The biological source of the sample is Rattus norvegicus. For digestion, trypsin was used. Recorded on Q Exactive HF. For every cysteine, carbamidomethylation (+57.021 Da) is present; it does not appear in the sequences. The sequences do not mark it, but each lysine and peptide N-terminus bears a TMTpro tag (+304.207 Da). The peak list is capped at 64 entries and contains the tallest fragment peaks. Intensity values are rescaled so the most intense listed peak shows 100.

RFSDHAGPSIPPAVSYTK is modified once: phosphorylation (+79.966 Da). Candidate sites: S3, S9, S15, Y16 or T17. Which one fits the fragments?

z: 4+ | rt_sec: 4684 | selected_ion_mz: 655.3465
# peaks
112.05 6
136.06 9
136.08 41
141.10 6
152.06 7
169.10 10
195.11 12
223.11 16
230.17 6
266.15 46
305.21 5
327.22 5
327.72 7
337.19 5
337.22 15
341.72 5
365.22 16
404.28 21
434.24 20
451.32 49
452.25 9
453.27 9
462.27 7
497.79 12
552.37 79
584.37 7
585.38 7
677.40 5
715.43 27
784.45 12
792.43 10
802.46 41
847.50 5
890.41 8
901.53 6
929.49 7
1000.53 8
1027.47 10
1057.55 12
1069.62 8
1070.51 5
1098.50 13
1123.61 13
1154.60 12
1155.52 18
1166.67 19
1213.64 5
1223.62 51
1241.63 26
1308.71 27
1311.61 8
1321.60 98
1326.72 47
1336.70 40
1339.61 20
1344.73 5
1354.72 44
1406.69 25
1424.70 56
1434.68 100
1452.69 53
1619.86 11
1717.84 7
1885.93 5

The observation of b5 at 1027.47, b6 at 1098.50 and b7 at 1155.52 is consistent with S3 and inconsistent with S9. Evidence: y4 at 802.46, b9 at 1339.61 and b10 at 1452.69. Fits S3. Does not fit S15. Ion(s) y3 at 715.43, y4 at 802.46 and b10 at 1452.69: match for S3, no match for Y16. S3 is the modified position, so the peptide reads RFS[Phospho]DHAGPSIPPAVSYTK.

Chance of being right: 99%
Labelled peaks:
y1 +K 451.32
y2 +T 552.37
y3 +Y 715.43
y4 +S 802.46
y5 +V 901.53
y7 +PA 1069.62
y8 +P 1166.67
b4 890.41
b5 +H 1027.47
b6 +A 1098.50
b7 +G 1155.52
b9 +PS 1339.61
b10 +I 1452.69
b13 +PPA 1717.84
y4-H2O 784.45
b3-H3PO4 677.40
b4-H3PO4 792.43
b5-H3PO4 929.49
b6-H3PO4 1000.53
b7-H3PO4 1057.55
b8-H3PO4 1154.60
b9-H3PO4 1241.63
b9-H2O 1321.60
b10-H3PO4 1354.72
b10-H2O 1434.68
b13-H3PO4 1619.86
b15-H2O 1885.93
a6 1070.51
a9 1311.61
a10 1424.70
int PA-CO 141.10
int PA 169.10
int PP 195.11
int PPA 266.15
int PPAV 365.22
int PPAVS 452.25
Imm-Y 136.08
tag ion 305.21